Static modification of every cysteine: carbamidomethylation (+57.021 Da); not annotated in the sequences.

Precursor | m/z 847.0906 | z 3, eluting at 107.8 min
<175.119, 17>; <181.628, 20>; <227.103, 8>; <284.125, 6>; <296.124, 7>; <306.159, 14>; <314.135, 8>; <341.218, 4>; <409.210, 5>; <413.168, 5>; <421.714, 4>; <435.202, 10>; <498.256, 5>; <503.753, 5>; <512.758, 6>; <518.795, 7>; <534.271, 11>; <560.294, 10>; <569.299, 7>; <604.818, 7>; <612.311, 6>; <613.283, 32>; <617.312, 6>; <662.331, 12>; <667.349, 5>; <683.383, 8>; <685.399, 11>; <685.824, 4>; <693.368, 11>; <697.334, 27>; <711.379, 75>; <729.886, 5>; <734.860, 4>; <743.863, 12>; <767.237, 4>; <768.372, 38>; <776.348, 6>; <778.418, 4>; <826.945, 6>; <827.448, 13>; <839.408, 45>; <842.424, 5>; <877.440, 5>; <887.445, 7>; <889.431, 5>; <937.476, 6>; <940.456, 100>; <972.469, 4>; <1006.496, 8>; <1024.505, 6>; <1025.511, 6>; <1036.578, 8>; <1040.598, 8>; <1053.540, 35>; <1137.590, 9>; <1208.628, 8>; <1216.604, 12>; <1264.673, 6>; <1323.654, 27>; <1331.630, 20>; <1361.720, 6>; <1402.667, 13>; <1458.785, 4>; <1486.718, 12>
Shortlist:
  ERQPTVPESLADYITAAYVEMR (very strong, 99%)
Modified residues: none
Molecular formula: C111H175N29O37S
Precursor error: +3.0 ppm
Bond coverage: 16 of 21
Source protein: DNA replication licensing factor MCM7 (Mcm7, A0A8C2MVH8)
Measured neutral mass: 2538.250 Da
Peak identities: 940.456 -> y8, 711.379 -> b6, 839.408 -> y7, 768.372 -> y6, 1053.540 -> y9, 613.283 -> internal-PESLAD, 697.334 -> y5, 1323.654 -> b12, 1331.630 -> y11, 175.119 -> y1, 306.159 -> y2, 1402.667 -> y12, 1216.604 -> y10, 743.863 -> b13(2+), 662.331 -> b12(2+), 1486.718 -> b13, 534.271 -> y4, 693.368 -> b6-H2O, 560.294 -> b10-H2O(2+), 435.202 -> y3, 1137.590 -> b10, 683.383 -> a6, 1006.496 -> b9-H2O, 227.103 -> internal-PE, 314.135 -> internal-PES, 1208.628 -> b11, 604.818 -> b11(2+), 296.124 -> internal-PES-H2O, 569.299 -> b10(2+), 1025.511 -> b9+i, 512.758 -> b9(2+), 937.476 -> b8, 1024.505 -> b9, 612.311 -> b5, 503.753 -> b9-H2O(2+), 498.256 -> internal-PESLA, 877.440 -> b16-H2O(2+), 734.860 -> b13-H2O(2+)

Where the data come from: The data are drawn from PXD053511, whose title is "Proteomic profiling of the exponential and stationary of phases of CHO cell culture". The sample originates from Cricetulus griseus. Experimental condition: strain: CHO-K1GS (non-antibody producing); material: cell pellet; medium: CD FortiCHO with 4 mM L-glutamine; treatment: cycloheximide before harvest; dose: 100 µg/ml for 5 min; time: 96 h (exponential phase). Protease used: trypsin. Instrument: Orbitrap Eclipse; fragmentation: HCD.